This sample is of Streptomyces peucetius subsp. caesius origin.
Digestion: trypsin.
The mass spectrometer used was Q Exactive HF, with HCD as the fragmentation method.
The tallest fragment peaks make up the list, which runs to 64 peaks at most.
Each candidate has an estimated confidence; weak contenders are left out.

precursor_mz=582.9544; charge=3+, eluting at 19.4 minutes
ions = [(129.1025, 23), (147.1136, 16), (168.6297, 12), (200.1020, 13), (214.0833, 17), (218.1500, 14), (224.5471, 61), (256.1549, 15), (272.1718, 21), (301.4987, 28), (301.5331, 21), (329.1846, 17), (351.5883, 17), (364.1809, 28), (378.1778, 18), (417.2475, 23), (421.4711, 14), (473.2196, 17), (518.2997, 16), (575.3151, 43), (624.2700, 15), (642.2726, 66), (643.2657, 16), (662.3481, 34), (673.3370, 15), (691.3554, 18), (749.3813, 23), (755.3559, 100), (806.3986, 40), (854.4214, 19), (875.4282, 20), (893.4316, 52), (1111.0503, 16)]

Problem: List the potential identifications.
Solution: TM[Oxidation]GHAGAIVSGSSGTAQAK - 99%

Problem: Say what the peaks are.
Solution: [(147.1136, "y1+"), (218.1500, "y2+"), (417.2475, "y4+"), (518.2997, "y5+"), (575.3151, "y6+"), (662.3481, "y7+"), (749.3813, "y8+"), (806.3986, "y9+"), (893.4316, "y10+"), (642.2726, "b7+"), (755.3559, "b8+"), (378.1778, "b8++"), (854.4214, "b9+"), (129.1025, "y1-H2O+"), (329.1846, "y3-NH3+"), (875.4282, "y10-H2O+"), (691.3554, "b8-CH4SO+"), (200.1020, "internal AQ")]

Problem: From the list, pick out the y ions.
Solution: y1, y2, y4, y5, y6, y7, y8, y9 and y10.

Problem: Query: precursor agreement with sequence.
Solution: We calculate m/z 582.9528, so the error is +2.7 ppm.

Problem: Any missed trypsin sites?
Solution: None present.

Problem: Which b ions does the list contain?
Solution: b7, b8 and b9.